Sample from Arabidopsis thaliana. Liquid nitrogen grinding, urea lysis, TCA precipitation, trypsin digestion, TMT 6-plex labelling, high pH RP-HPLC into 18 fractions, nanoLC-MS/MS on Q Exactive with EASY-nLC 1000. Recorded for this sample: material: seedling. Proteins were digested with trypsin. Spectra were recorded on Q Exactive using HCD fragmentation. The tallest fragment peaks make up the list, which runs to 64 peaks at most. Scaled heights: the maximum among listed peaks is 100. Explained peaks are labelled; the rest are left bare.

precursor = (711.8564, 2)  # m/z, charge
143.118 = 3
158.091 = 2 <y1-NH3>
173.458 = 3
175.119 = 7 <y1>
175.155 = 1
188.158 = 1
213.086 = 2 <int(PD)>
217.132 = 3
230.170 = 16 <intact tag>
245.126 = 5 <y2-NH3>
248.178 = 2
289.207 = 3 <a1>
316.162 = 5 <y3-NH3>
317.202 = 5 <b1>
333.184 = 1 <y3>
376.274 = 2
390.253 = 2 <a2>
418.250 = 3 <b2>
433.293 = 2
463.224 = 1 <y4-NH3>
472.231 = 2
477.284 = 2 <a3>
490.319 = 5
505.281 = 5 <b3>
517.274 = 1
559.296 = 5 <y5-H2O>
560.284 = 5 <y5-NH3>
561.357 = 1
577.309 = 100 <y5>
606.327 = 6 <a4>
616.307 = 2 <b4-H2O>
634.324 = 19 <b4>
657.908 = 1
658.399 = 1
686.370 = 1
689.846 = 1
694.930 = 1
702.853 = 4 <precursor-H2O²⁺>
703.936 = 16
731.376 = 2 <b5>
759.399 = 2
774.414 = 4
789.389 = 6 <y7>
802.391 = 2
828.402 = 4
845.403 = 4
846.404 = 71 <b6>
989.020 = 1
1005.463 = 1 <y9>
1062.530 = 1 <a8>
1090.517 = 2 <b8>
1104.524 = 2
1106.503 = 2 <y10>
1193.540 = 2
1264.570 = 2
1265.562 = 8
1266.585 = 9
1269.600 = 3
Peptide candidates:
* [+229.1629]-STSEPDPFASR 99%
PTMs: a TMT 6/10/11-plex tag on the N-terminus
Formula: C58[13C]4H96N15[15N]O22
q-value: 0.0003